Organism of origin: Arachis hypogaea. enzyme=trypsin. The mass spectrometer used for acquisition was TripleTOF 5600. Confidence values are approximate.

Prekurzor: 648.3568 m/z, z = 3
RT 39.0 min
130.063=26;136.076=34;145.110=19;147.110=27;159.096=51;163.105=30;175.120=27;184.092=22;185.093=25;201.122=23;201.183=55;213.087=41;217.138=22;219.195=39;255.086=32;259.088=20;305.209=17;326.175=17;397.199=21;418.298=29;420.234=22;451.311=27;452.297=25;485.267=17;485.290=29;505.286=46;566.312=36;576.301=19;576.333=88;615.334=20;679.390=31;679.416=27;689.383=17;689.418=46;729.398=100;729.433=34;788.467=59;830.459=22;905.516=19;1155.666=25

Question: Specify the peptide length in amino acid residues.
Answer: Peptide length = 15 residues.

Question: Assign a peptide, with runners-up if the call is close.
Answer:
#1 (itraq8)-EAALVPDLTPFPVNR (prob. 99%)

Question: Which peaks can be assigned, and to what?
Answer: y1 (175.120); y4 (485.290); y6 (729.398); y7 (830.459); b2 (505.286); b3 (576.333); b4 (689.418); b5 (788.467); y5-NH3 (615.334); int PDL (326.175)

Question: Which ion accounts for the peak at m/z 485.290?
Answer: m/z 485.290 is assigned as y4, that is, the last 4 residues (PVNR), charge 1+.